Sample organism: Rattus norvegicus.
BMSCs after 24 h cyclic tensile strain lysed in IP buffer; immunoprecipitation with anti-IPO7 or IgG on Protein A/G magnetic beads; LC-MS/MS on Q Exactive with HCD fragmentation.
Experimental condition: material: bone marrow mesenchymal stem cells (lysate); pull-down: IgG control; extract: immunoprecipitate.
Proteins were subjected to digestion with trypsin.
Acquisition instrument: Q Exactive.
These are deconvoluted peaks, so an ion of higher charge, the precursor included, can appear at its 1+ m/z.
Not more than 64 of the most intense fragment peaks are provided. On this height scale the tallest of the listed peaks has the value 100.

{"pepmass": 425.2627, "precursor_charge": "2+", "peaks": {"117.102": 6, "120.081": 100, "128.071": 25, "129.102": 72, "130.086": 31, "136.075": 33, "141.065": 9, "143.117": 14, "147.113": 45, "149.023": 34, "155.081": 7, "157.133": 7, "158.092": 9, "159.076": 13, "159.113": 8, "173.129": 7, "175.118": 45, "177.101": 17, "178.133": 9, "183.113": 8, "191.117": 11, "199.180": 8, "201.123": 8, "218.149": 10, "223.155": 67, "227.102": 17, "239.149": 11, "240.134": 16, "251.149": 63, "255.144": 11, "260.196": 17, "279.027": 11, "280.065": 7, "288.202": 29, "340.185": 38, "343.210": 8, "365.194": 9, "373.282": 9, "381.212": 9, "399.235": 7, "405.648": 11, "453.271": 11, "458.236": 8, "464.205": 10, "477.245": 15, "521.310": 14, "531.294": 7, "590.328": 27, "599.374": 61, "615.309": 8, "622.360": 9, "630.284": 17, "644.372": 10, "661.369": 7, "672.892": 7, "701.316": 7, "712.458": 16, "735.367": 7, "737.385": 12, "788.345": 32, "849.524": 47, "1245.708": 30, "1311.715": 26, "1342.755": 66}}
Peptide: HLPEIIK, probability 99%
PTMs: none; Theoretical neutral mass: 848.5120 Da; Precursor mass error: -1.3 ppm; Bond coverage: 5 of 6; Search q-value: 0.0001; From protein: Spectrin alpha chain, erythrocytic 1 (Spta1, D4A678)
Fragment assignments: y1-H2O at 129.102; y1-NH3 at 130.086; y1 at 147.113; a2 at 223.155; b2 at 251.149; y2 at 260.196; int(LPE) at 340.185; y3 at 373.282; int(LPEI) at 453.271; b4 at 477.245; b5 at 590.328; y5 at 599.374; y6 at 712.458